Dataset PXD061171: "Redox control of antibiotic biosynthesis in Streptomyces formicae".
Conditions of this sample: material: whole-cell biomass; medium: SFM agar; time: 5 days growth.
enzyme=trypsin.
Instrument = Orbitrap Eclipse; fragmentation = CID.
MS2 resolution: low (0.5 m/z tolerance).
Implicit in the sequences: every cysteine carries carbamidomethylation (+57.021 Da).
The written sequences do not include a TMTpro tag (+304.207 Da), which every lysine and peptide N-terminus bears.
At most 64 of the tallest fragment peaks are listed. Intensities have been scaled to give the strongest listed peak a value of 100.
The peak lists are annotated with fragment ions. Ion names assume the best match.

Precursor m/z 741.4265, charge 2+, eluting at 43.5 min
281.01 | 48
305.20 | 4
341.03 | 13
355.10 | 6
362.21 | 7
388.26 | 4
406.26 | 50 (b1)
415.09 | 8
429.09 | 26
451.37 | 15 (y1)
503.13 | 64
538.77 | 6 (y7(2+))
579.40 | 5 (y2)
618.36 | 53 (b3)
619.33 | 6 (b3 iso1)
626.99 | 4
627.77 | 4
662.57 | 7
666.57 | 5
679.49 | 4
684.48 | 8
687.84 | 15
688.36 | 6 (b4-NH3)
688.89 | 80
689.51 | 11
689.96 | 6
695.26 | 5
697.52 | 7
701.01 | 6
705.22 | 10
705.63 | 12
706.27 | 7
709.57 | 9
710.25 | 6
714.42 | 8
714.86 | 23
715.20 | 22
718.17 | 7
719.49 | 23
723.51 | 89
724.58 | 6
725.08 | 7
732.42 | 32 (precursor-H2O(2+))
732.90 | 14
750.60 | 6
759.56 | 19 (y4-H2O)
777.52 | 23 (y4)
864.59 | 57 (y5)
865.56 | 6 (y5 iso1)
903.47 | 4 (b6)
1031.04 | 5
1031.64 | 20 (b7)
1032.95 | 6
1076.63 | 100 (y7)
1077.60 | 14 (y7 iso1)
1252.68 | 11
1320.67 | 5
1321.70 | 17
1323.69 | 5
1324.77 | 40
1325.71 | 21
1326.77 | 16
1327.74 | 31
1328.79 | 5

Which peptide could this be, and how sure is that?
TPDSPTQK (prob. 0.99)